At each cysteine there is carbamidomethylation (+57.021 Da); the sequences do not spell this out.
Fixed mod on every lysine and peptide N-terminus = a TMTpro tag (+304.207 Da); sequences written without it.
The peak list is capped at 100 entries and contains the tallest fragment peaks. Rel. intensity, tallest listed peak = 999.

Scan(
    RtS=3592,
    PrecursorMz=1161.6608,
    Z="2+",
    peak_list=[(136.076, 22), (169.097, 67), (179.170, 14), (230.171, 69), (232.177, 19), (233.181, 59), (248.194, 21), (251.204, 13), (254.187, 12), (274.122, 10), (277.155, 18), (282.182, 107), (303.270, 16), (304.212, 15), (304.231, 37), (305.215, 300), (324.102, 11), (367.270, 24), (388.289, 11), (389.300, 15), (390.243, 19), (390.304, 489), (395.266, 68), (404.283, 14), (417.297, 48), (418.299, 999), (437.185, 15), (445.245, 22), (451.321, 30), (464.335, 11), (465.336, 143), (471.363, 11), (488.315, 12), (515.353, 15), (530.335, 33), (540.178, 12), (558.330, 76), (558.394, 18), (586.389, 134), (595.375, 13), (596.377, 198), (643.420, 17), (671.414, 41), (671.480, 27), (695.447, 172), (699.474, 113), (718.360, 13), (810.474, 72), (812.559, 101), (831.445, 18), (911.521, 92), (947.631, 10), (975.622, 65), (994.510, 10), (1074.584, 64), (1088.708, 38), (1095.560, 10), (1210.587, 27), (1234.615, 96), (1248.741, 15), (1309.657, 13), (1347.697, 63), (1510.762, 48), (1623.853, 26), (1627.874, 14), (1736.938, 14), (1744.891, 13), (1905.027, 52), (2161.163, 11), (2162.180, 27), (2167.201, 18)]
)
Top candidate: no reliable match
Precursor neutral mass: 2321.307 Da

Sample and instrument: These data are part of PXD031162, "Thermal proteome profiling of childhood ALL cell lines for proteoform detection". The biological source of the sample is Homo sapiens. Sample details: material: cells; health: childhood B cell precursor acute lymphoblastic leukemia; extract: soluble protein after heat treatment; fraction: 56. Enzyme used for proteolysis: trypsin. Instrument: Q Exactive HF; fragmentation: HCD.